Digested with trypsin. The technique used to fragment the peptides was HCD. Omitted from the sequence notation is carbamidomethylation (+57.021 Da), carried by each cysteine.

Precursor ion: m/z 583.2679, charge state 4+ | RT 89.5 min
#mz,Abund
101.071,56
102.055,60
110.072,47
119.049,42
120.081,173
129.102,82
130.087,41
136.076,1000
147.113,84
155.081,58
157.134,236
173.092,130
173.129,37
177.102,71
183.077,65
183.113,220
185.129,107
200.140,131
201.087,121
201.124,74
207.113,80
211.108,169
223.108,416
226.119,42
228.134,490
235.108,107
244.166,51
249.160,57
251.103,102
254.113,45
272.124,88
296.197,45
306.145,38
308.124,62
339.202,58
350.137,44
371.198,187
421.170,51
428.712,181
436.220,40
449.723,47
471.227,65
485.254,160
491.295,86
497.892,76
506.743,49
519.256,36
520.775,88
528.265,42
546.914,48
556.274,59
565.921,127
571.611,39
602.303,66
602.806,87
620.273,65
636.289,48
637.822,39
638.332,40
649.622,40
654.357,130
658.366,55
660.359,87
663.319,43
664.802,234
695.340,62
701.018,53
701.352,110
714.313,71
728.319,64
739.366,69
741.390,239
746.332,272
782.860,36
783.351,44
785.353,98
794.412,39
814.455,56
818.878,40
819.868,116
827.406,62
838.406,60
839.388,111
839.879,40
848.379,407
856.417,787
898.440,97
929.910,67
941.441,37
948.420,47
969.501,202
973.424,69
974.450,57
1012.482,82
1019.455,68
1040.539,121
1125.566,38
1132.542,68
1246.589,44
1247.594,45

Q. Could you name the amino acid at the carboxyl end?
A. It is lysine (K).

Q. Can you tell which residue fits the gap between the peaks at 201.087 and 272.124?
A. It works out to 71.037, which fits alanine (A) (residue mass 71.037).

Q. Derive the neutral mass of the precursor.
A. The neutral mass is 2329.042 Da, from (m/z − 1.00728) × 4.

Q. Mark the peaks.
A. imm. Y (136.076), y16++ (848.379), y14++ (746.332), y13++ (664.802), imm. F (120.081), a2+ (173.092), y16+++ (565.921), b2+ (201.087), y15++ (819.868), b8+ (839.388), b3+ (272.124), y1+ (147.113), y1-H2O+ (129.102), y14+++ (497.892), y18++ (973.424), y17++ (929.910), y17+++ (620.273), b2-H2O+ (183.077), int. SYG (308.124), a1+ (102.055), y11++ (556.274), y9+ (814.455), y7+ (658.366), y2+ (244.166), y12++ (636.289), y15+++ (546.914), imm. H (110.072), b3-H2O+ (254.113), y1-NH3+ (130.087)

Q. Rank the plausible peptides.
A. EAALSYGFYGCHCGVGGRGSPK - 0.99

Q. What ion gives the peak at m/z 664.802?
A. It is y13++ at m/z 664.802: the last 13 residues (GCHCGVGGRGSPK), charge 2+.

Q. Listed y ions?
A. y1, y2, y7, y9, y11, y12, y13, y14, y15, y16, y17 and y18.